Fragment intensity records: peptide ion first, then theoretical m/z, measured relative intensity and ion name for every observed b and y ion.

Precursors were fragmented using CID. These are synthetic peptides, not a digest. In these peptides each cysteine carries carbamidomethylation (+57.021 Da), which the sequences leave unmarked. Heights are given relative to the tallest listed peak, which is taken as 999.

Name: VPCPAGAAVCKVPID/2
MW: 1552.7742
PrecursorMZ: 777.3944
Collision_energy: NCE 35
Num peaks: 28
247.1288 10 y2
344.1816 370 y3
357.1591 70 b3
443.2500 60 y4
525.2490 30 b5
550.7921 20 y11++
556.2730 50 b11++
571.3450 40 y5
582.2704 20 b6
599.3184 50 y12++
605.8072 210 b12++
653.3076 80 b7
654.3336 70 b13++
679.3338 120 y13++
710.8756 340 b14++
724.3447 110 b8
727.8602 130 y14++
731.3756 120 y6
823.4131 110 b9
830.4440 40 y7
901.4811 50 y8
972.5182 20 y9
983.4437 60 b10
1029.5398 40 y10
1111.5387 130 b11
1197.6296 150 y12
1210.6071 999 b12
1357.6603 30 y13

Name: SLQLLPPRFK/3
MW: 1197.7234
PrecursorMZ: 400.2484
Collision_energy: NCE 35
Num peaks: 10
201.1234 110 b2
322.6976 180 y5++
329.1819 30 b3
379.2396 60 y6++
435.7816 140 y7++
442.2660 20 b4
499.8109 999 y8++
555.3501 30 b5
556.3530 20 y9++
644.3879 20 y5

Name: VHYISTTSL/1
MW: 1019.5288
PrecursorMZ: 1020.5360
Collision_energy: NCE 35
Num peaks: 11
400.1979 649 b3
421.2293 20 y4
508.2613 20 y5
513.2820 410 b4
600.3140 220 b5
621.3454 60 y6
701.3617 370 b6
784.4087 999 y7
802.4094 649 b7
889.4414 769 b8
921.4677 100 y8

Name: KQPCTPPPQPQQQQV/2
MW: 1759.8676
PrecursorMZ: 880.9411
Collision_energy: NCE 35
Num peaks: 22
354.2136 20 b3
502.2620 30 y4
514.2442 40 b4
615.2919 350 b5
694.3430 30 b12++
712.3447 30 b6
727.3734 519 y6
758.3723 120 b13++
809.3975 30 b7
822.4016 300 b14++
855.4319 20 y7
906.4502 20 b8
952.4847 70 y8
1034.5088 589 b9
1049.5375 120 y9
1131.5615 20 b10
1146.5902 999 y10
1247.6378 70 y11
1259.6201 110 b11
1387.6787 120 b12
1504.7213 260 y13
1515.7373 60 b13

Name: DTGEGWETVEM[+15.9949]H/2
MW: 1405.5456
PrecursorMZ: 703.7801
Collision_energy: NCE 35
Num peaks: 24
217.0819 150 b2
274.1034 30 b3
303.1122 60 y2
381.1603 20 y6++
403.1460 140 b4
432.1548 420 y3
460.1674 90 b5
474.2000 40 y7++
502.7108 60 y8++
531.2231 300 y4
567.2321 130 y9++
595.7428 999 y10++
632.2708 679 y5
646.2467 709 b6
761.3134 799 y6
775.2893 320 b7
876.3370 150 b8
947.3928 390 y7
975.4054 340 b9
1004.4142 769 y8
1104.4480 50 b10
1133.4568 80 y9
1190.4783 320 y10
1251.4834 30 b11

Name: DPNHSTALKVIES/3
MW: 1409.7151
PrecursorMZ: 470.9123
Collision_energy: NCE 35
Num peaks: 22
213.0870 10 b2
235.0925 20 y2
327.1299 40 b3
344.7156 20 y6++
348.1765 20 y3
362.1565 110 b7++
380.2342 20 y7++
418.6985 160 b8++
430.7580 10 y8++
447.2449 20 y4
482.7460 10 b9++
532.2802 50 b10++
551.2208 20 b5
575.3399 50 y5
588.8222 140 b11++
599.8250 30 y11++
652.2686 40 b6
653.3435 999 b12++
688.4240 40 y6
723.3057 40 b7
759.4611 20 y7
836.3897 100 b8

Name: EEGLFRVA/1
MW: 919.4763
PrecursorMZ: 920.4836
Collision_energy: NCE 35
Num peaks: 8
316.1139 10 b3
429.1980 20 b4
492.2929 20 y4
605.3770 10 y5
662.3984 999 y6
732.3675 410 b6
791.4410 559 y7
831.4359 260 b7

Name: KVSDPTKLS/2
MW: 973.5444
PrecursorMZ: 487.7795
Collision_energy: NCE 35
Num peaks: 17
219.1339 150 y2
228.1707 70 b2
315.2027 30 b3
347.2289 60 y3
378.7162 20 b7++
423.7320 40 y8++
430.2296 999 b4
435.2582 859 b8++
448.2766 40 y4
527.2824 60 b5
545.3293 989 y5
628.3301 160 b6
660.3563 50 y6
747.3883 360 y7
756.4250 480 b7
846.4567 270 y8
869.5091 20 b8

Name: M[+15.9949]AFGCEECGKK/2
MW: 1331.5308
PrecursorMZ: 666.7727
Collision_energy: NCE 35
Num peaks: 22
219.0798 140 b2
275.2078 30 y2
332.2292 60 y3
366.1482 300 b3
423.1697 20 b4
455.6915 20 y7++
484.2022 70 y8++
492.2599 300 y4
557.7365 709 y9++
583.2003 50 b5
593.7199 110 b10++
621.3025 370 y5
712.2429 70 b6
750.3451 180 y6
841.2855 120 b7
910.3757 220 y7
967.3972 999 y8
1001.3162 80 b8
1058.3376 40 b9
1114.4656 509 y9
1185.5027 70 y10
1186.4326 190 b10